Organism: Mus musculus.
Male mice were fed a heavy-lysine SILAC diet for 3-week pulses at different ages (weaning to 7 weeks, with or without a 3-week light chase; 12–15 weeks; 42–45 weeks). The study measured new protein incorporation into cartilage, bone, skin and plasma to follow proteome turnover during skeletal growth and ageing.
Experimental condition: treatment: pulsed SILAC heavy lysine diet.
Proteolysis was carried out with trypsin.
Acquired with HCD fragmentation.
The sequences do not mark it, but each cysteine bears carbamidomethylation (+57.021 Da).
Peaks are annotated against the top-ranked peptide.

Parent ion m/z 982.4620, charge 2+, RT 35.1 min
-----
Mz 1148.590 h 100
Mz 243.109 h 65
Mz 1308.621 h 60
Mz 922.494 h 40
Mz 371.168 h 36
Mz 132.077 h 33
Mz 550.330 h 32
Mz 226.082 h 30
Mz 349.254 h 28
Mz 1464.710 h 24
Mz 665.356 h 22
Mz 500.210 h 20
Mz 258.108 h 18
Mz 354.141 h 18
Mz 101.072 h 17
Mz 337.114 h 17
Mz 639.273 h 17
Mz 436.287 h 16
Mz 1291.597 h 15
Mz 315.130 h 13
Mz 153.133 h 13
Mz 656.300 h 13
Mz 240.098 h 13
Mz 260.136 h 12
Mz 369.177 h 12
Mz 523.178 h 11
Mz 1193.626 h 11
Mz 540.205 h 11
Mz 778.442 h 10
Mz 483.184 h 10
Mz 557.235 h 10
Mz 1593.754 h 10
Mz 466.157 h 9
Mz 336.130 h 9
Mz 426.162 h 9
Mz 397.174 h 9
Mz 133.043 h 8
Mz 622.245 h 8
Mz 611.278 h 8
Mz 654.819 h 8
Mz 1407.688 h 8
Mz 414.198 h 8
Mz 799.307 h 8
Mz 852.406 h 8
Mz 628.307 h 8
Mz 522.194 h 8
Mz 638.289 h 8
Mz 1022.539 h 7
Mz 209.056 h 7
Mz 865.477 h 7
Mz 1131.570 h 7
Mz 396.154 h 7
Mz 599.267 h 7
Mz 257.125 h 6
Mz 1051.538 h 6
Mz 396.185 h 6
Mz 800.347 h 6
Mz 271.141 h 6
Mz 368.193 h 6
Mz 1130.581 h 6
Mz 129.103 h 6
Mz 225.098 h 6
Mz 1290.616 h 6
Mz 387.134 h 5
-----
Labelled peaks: 101.072 imm(Q) | 133.043 imm(C(cam)) | 153.133 y1 | 225.098 b2-H2O | 226.082 b2-NH3 | 240.098 internal QE-H2O | 243.109 b2 | 257.125 internal QQ | 258.108 internal QE | 315.130 internal QEG | 349.254 y3 | 354.141 b3-NH3 | 371.168 b3 | 387.134 internal CPE | 414.198 internal QEGV | 436.287 y4 | 483.184 b4-NH3 | 500.210 b4 | 540.205 b5-NH3 | 550.330 y5 | 557.235 b5 | 599.267 internal PEGSID | 628.307 a6 | 638.289 b6-H2O | 639.273 b6-NH3 | 654.819 y12(2+) | 656.300 b6 | 665.356 y6 | 778.442 y7 | 799.307 b7-NH3 | 852.406 y16-H2O(2+) | 865.477 y8 | 922.494 y9 | 1051.538 y10 | 1130.581 y11-H2O | 1131.570 y11-NH3 | 1148.590 y11 | 1290.616 y12-H2O | 1291.597 y12-NH3 | 1308.621 y12 | 1407.688 y13 | 1464.710 y14 | 1593.754 y15
Suggested sequence: NQQEGVCPEGSIDNSPVK(+6.02)
ID confidence: 99%
Next best: -
Precursor mass error: +2.3 ppm | Cleavages seen: 15 of 17 | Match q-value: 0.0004